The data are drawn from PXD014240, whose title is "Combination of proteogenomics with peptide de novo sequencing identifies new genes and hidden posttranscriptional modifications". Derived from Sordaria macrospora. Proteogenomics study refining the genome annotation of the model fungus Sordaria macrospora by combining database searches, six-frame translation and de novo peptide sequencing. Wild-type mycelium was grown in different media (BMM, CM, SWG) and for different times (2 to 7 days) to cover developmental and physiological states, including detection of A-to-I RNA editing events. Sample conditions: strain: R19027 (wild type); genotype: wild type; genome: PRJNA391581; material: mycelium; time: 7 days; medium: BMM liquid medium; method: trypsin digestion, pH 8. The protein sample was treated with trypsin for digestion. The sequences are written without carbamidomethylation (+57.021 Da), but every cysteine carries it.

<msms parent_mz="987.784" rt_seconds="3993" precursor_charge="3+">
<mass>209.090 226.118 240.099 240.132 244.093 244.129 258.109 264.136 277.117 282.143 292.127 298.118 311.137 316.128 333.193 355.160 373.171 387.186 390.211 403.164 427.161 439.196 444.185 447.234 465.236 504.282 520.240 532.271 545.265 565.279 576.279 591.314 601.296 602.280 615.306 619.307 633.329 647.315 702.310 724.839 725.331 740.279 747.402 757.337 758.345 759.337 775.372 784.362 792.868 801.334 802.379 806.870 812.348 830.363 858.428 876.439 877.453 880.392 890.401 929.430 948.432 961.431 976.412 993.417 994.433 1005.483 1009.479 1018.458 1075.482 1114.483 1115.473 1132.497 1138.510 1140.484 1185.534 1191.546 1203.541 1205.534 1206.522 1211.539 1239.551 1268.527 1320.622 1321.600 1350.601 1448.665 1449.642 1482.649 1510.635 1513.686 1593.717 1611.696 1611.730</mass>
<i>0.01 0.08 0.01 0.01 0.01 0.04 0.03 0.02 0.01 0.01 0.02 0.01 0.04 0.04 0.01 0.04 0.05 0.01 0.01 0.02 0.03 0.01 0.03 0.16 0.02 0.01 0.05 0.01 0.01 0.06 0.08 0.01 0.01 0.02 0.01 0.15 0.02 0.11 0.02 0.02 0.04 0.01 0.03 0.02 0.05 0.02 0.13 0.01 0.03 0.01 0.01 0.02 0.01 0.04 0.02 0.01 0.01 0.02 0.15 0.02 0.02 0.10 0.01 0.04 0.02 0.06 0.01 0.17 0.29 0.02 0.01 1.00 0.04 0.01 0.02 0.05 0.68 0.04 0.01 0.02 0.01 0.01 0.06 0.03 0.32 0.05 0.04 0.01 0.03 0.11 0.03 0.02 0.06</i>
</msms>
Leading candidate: DKEFVKEEWEQYFAGGGADQAEGGWK
Conf.: very high
Elemental formula: C134H185N33O44
Theoretical neutral mass: 2960.3253 Da
Matched intensity: 83%
Peak labels: y2 at 333.193 | y3 at 390.211 | y4 at 447.234 | y5 at 576.279 | y6 at 647.315 | y7 at 775.372 | y8 at 890.401 | y9 at 961.431 | y10 at 1018.458 | y11 at 1075.482 | y12 at 1132.497 | y13 at 1203.541 | y13^2 at 602.280 | y14 at 1350.601 | y15 at 1513.686 | y15^2 at 757.337 | b2 at 244.129 | b3 at 373.171 | b4 at 520.240 | b5 at 619.307 | b6 at 747.402 | b7 at 876.439 | b8 at 1005.483 | b10 at 1320.622 | b11 at 1448.665 | b11^2 at 724.839 | b12 at 1611.730 | y7-NH3 at 758.345 | y12-H2O at 1114.483 | y12-NH3 at 1115.473 | y13-H2O at 1185.534 | y16-H2O^2 at 812.348 | b2-H2O at 226.118 | b3-H2O at 355.160 | b5-H2O at 601.296 | b7-H2O at 858.428 | b12-H2O at 1593.717 | a5 at 591.314 | int. EQ-H2O at 240.099 | int. DQ at 244.093 | int. EQ at 258.109 | int. QY-CO at 264.136 | int. EF at 277.117 | int. QY at 292.127 | int. EW-H2O at 298.118 | int. YF at 311.137 | int. EW at 316.128 | int. KEE at 387.186 | int. QYF at 439.196 | int. WEQ at 444.185 | int. KEFV at 504.282